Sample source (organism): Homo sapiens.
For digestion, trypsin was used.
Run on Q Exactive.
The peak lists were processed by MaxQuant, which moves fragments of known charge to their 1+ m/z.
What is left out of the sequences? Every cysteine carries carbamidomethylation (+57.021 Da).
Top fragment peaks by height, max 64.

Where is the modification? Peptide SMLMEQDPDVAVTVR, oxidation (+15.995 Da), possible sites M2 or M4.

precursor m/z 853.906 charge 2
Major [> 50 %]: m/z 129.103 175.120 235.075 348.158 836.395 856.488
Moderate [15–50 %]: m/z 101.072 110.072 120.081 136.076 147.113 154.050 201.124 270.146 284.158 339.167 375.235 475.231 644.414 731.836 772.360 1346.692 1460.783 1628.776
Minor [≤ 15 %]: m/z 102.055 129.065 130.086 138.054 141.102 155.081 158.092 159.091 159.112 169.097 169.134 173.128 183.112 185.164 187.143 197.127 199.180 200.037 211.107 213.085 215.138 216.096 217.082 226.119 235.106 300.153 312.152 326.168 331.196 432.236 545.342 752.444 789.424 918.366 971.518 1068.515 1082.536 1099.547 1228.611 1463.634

The evidence from b2 at 235.075 and b3 at 348.158 fits M2 and not M4. Answer: M2 (SM[Oxidation]LMEQDPDVAVTVR).

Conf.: 99%
Peak annotations: 101.072 (Q immonium), 102.055 (E immonium), 158.092 (y1-17), 175.120 (y1), 235.075 (b2), 348.158 (b3), 375.235 (y3), 545.342 (y5), 644.414 (y6), 856.488 (y8), 971.518 (y9), 1082.536 (y10-17), 1228.611 (y11)